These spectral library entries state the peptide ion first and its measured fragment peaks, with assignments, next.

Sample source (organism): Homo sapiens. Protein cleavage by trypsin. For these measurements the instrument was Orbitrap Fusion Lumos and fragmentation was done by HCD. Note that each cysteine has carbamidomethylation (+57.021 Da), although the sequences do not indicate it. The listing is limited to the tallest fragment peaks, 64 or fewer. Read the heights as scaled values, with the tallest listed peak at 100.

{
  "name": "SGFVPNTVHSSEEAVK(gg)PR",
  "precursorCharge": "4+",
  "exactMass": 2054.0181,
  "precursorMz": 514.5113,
  "mzs": [158.976, 173.127, 175.118, 178.218, 199.180, 205.096, 219.149, 271.141, 272.171, 292.129, 295.138, 307.192, 363.204, 394.068, 446.269, 477.220, 491.213, 508.596, 526.735, 549.946, 555.617, 555.950, 613.377, 627.317, 684.416, 775.883, 784.890, 813.454, 832.916, 833.419, 942.488, 981.424, 1052.462, 1116.564, 1151.521],
  "intensities": [7, 5, 14, 100, 12, 6, 12, 9, 52, 36, 7, 7, 9, 7, 7, 10, 12, 10, 11, 11, 18, 20, 22, 10, 18, 11, 9, 15, 16, 18, 12, 12, 16, 14, 9],
  "annotation": ["", "", "y1", "", "", "internal GF", "", "", "y2", "b3", "", "y4^2+", "", "", "", "", "", "", "", "", "y14^3+", "y14^3+ isotope", "y4", "y10^2+", "y5", "y13-NH3^2+", "", "y6", "y14^2+", "y14^2+ isotope", "y7", "", "", "y9", ""]
}
Confidence in the match: 99%

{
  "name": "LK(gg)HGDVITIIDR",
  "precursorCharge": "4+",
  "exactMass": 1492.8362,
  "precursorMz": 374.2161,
  "mzs": [129.103, 136.075, 154.122, 158.056, 158.092, 170.045, 175.102, 175.118, 178.203, 178.222, 187.144, 197.129, 199.181, 215.139, 225.124, 234.678, 243.134, 253.192, 255.112, 273.120, 286.010, 287.006, 288.008, 290.146, 304.662, 310.114, 333.172, 340.196, 356.070, 357.068, 358.069, 368.709, 381.185, 382.707, 403.231, 409.184, 416.735, 452.055, 493.286, 516.314, 617.361, 665.339, 743.088, 764.406, 865.458, 1283.763],
  "intensities": [5, 5, 5, 8, 7, 12, 6, 70, 12, 38, 12, 6, 6, 87, 5, 5, 86, 13, 6, 20, 19, 15, 28, 45, 7, 21, 16, 8, 15, 10, 30, 26, 7, 10, 100, 6, 9, 7, 6, 30, 13, 21, 6, 33, 10, 6],
  "annotation": ["", "", "", "", "y1-NH3", "", "", "y1", "", "", "internal IT-CO", "internal IT-H2O", "", "internal IT", "", "", "", "", "", "y2-NH3", "", "", "", "y2", "", "internal HGD", "b5^2+", "", "", "", "", "", "", "b6^2+", "y3", "internal HGDV", "", "", "b3", "y4", "y5", "b5", "", "b6", "", ""]
}
Confidence in the match: 99%